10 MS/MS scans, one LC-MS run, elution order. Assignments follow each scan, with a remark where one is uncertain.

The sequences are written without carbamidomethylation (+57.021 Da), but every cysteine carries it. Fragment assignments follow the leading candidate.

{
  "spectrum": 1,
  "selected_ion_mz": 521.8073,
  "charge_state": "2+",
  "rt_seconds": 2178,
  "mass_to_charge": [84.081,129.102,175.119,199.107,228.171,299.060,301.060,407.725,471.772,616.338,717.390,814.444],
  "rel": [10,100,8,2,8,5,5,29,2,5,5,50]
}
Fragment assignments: 175.119 y1+, 616.338 y5+, 717.390 y6+, 814.444 y7+, 407.725 y7++, 471.772 y8++, 228.171 b2+, 199.107 internal-PT, 84.081 imm. K-NH3
Ranking:
  VKPTAEQIR selected as M+1 [99%]
Intensity explained: 52%
Cleavages seen: 5 of 8
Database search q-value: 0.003
Protein: Aerotaxis receptor (PP_2111, Q88L25)
Precursor neutral mass: 1041.600 Da (M+1 peak)

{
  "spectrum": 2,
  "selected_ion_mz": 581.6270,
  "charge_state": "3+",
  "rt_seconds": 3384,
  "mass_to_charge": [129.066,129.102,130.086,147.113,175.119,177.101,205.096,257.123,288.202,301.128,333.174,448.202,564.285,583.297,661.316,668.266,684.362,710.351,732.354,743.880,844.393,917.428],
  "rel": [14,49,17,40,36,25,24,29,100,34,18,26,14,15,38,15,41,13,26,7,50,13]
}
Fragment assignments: 147.113 y1+, 333.174 y3+, 448.202 y4+, 661.316 y7+, 732.354 y8+, 917.428 y10+, 743.880 y16++, 129.066 b2+, 257.123 b3+, 129.102 y1-H2O+, 130.086 y1-NH3+
Ranking:
  GAQAAADKINAAGGVN[Deamidated]GEK [90%]
Intensity explained: 43%
Cleavages seen: 8 of 18
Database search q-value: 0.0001
Protein: Branched-chain amino acid ABC transporter, periplasmic amino acid-binding protein (BraC-like) (PP_4867, Q88DF8)
Precursor neutral mass: 1741.859 Da

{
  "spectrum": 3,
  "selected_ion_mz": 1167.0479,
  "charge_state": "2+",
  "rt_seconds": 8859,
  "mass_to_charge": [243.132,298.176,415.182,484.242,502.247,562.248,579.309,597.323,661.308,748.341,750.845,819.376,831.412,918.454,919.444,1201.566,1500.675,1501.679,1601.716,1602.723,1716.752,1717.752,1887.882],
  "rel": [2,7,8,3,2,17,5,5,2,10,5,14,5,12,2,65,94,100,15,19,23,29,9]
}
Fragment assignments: 562.248 y4+, 661.308 y5+, 748.341 y6+, 819.376 y7+, 918.454 y8+, 1201.566 y11+, 1500.675 y14+, 750.845 y14++, 1601.716 y15+, 1716.752 y16+, 502.247 b5+, 831.412 b8+, 298.176 b3-H2O+, 484.242 b5-H2O+, 597.323 b6-H2O+, 243.132 internal-IE, 415.182 internal-EGLD, 1501.679 y14+ isotope, 1602.723 y15+ isotope, 1717.752 y16+ isotope
Ranking:
  TTIEGLDTPSDPADVASVEEER selected as M+2 [85%]
  other [15%]
Intensity explained: 96%
Cleavages seen: 10 of 21
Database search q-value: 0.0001
Protein: C4-type zinc finger protein, DksA/TraR family (PP_2220, Q88KS0)
Precursor neutral mass: 2332.081 Da (M+2 peak)

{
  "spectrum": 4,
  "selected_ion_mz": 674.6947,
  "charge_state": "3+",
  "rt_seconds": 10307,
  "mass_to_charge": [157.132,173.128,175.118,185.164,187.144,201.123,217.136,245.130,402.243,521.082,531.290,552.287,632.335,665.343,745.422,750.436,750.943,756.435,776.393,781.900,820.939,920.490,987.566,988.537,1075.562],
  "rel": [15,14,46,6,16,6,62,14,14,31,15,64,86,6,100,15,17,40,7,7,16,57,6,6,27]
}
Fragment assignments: 175.118 y1+, 402.243 y3+, 531.290 y4+, 632.335 y5+, 745.422 y6+, 988.537 y9+, 1075.562 y10+, 776.393 b8+, 920.490 y19-H2O++, 173.128 internal-IS-CO, 201.123 internal-IS
Ranking:
  YGISAGVQVASGSVITEINR selected as M+1 [90%]
Intensity explained: 55%
Cleavages seen: 8 of 19
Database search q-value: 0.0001
Protein: Universal stress protein family (PP_2648, Q88JK1)
Precursor neutral mass: 2021.062 Da (M+1 peak)

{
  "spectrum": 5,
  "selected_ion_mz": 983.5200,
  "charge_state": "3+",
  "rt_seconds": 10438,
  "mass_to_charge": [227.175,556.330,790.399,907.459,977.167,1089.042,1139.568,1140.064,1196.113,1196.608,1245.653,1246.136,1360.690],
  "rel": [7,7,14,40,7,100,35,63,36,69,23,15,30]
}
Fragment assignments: 790.399 y13++, 1089.042 y18++, 1139.568 y19++, 1196.113 y20++, 1245.653 y21++, 1360.690 y23++, 907.459 y23+++, 227.175 b2+, 556.330 b5+, 977.167 precursor-NH3+++, 1140.064 y19++ isotope, 1196.608 y20++ isotope
Ranking:
  LITEVLTPAWKDGREHLNEVIENNR selected as M+2 [90%]
Intensity explained: 97%
Cleavages seen: 6 of 24
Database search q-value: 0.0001
Protein: Methyl-accepting chemotaxis transducer (PP_1488, Q88MT0)
Precursor neutral mass: 2947.538 Da (M+2 peak)

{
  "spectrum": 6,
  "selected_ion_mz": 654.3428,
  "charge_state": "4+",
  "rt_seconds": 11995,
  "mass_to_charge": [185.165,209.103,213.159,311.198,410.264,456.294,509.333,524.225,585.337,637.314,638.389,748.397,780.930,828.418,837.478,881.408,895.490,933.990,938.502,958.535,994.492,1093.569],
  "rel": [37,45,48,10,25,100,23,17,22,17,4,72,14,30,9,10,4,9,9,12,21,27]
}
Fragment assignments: 456.294 y4+, 585.337 y5+, 748.397 y6+, 958.535 y8+, 780.930 y13++, 837.478 y14++, 938.502 y16++, 209.103 b2+, 524.225 b5+, 637.314 b6+, 828.418 b15++
Ranking:
  HAPSMLTSDLALRFDPIYEPIAR selected as M+1 [80%]
  HAPAM[Oxidation]LTSDLALRFDPIYEPIAR selected as M+1 [10%]
Another sequence also explains some of the peaks.
Precursor neutral mass: 2613.342 Da (M+1 peak)

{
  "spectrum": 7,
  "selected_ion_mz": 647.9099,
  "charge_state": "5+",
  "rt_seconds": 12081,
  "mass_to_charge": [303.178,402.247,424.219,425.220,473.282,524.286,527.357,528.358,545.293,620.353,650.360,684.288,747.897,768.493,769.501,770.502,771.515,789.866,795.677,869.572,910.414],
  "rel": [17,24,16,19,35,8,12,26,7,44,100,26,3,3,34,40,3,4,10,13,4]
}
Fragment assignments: 303.178 y3+, 402.247 y4+, 473.282 y5+, 620.353 y6+
Ranking:
  QFLGMLGMHGSYTANMAMHHADVIFAVGAR selected as M+2 [35%]
  QFLGM[Oxidation]LGMHGSFTANMAMHHADVIFAVGAR selected as M+2 [10%]
  QFLGMLGMHGSYTAN[Deamidated]MAMHHADVIFAVGAR selected as M+1 [10%]
  other [45%]
Precursor neutral mass: 3234.513 Da (M+2 peak)

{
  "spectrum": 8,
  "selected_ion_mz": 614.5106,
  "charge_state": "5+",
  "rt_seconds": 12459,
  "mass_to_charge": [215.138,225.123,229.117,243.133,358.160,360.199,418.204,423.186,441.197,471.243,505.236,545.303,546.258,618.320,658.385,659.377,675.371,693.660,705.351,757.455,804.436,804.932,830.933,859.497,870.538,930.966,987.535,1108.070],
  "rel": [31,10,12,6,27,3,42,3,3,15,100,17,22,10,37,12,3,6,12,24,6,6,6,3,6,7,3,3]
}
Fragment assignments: 418.204 y4+, 505.236 y5+, 618.320 y6+, 705.351 y7+, 243.133 b2+, 225.123 b2-H2O+, 441.197 b4-H2O+, 215.138 a2+
Ranking:
  ELESLLQEFHISHIRDNLGMSLSGGER selected as M+1 [55%]
  other [45%]
Precursor neutral mass: 3067.517 Da (M+1 peak)

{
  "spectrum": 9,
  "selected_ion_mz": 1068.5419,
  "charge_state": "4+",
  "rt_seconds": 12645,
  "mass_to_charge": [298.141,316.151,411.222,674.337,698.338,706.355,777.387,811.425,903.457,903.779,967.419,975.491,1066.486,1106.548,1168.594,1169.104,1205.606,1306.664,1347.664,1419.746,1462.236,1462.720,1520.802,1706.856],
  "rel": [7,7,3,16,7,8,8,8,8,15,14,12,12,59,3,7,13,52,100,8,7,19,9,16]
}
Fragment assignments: 967.419 y8+, 1066.486 y9+, 1347.664 y12+, 674.337 y12++, 1168.594 b22++, 1462.236 b27++, 1169.104 b22++ isotope
Ranking:
  SKPPFPAAVGVWGKPTCVNNVETLCNVPAIVANGNDWYK selected as M+1 [35%]
  SKPPFPAAVGVWGKPTCVN[Deamidated]NVETLCNVPAIVANGNDWYK [10%]
  SKPPFPAAVGVWGKPTCVNN[Deamidated]VETLCNVPAIVANGNDWYK [10%]
  SKPPFPAAVGVWGKPTCVNNVETLCN[Deamidated]VPAIVANGNDWYK [5%]
  other [40%]
Deamidation and a 13C precursor both add about 1 Da.
Precursor neutral mass: 4270.138 Da (M+1 peak)

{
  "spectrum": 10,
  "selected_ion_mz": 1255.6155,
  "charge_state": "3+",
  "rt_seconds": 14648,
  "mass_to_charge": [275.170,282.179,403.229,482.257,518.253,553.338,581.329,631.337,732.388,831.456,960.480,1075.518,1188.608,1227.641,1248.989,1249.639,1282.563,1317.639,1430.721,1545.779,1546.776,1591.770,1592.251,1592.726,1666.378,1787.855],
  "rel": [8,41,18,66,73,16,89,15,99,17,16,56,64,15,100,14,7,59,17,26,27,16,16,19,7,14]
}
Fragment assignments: 275.170 y3+, 403.229 y4+, 518.253 y5+, 631.337 y6+, 732.388 y7+, 831.456 y8+, 1075.518 y10+, 1188.608 y11+, 1430.721 y13+, 1545.779 y14+, 1787.855 y16+, 1591.770 y29++, 581.329 b6+, 1317.639 b13+, 282.179 internal-PAL, 1546.776 y14+ isotope
Ranking:
  EAVPALPGYQFGSVTETDLNQDLELDEVTLDQAGK selected as M+2 [75%]
  EAVPALPGYQFGSVTETELTQDLELDEVTLDQAGK selected as M+1 [10%]
  EAVPALPGYQFGSITETELSQDLELDEVTLDQAGK selected as M+1 [5%]
Another sequence also explains some of the peaks.
Precursor neutral mass: 3763.825 Da (M+2 peak)

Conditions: Derived from Pseudomonas putida KT2440. Conditions of this sample: strain: PaW85 (KT2440 isogenic); material: whole cells; genotype: wild type; medium: M9 glucose + casamino acids; time: mid-log phase. The peptides come from proteins digested with trypsin. Instrument for these spectra: LTQ Orbitrap XL.